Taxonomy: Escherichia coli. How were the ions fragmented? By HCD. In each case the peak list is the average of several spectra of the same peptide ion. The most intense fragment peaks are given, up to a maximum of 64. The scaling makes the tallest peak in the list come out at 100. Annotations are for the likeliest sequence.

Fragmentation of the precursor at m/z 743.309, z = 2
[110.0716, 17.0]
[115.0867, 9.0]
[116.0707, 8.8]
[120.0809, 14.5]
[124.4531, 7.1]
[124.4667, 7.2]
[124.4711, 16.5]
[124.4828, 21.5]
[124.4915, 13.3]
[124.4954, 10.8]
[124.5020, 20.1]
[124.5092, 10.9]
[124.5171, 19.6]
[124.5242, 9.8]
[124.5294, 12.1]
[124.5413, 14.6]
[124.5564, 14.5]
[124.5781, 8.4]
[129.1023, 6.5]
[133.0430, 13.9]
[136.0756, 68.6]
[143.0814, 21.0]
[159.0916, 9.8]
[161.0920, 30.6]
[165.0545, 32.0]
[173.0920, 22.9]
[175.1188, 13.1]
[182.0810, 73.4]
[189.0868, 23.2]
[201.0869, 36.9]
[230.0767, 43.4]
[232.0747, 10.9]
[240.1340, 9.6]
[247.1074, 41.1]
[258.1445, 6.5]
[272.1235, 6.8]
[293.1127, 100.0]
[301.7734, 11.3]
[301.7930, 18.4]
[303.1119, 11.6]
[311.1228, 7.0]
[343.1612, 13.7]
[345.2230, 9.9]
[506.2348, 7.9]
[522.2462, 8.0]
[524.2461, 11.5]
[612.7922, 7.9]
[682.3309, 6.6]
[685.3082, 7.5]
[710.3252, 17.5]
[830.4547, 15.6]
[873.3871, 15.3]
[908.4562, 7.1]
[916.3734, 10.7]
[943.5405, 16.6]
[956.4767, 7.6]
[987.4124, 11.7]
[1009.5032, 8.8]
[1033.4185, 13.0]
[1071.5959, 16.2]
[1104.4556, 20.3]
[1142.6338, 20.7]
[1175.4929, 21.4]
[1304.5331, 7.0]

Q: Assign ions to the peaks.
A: 182.0810: y1 +Y, 311.1228: y2 +E, 189.0868: b2 +TS, 524.2461: b5 +PTH, 710.3252: b6 +W, 873.3871: b7 +Y, 1033.4185: b8 +C(cam), 1104.4556: b9 +A, 1175.4929: b10 +A, 1304.5331: b11 +E, 293.1127: y2-H2O, 506.2348: b5-H2O, 161.0920: a2, 258.1445: a3, 682.3309: a6, 272.1235: int AAE, 303.1119: int C(cam)AA, 522.2462: int PTHW, 685.3082: int PTHWY, 110.0716: Imm-H, 133.0430: Imm-C(cam), 136.0756: Imm-Y, 159.0916: Imm-W

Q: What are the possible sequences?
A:
1. TSPTHWYC(cam)AAEY - almost certain

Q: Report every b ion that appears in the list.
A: b2, b5, b6, b7, b8, b9, b10 and b11.

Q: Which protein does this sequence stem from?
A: Probable HTH-type transcriptional regulator LrhA (lrhA, P36771), residues 168 to 179.

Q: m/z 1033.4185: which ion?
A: The peak at m/z 1033.4185 belongs to b8, i.e. the first 8 residues (TSPTHWYC), charge 1+.

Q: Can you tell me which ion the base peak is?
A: Ion: y2-H2O. m/z: 293.1127. Corresponds to the last 2 residues (EY), charge 1+ after loss of water.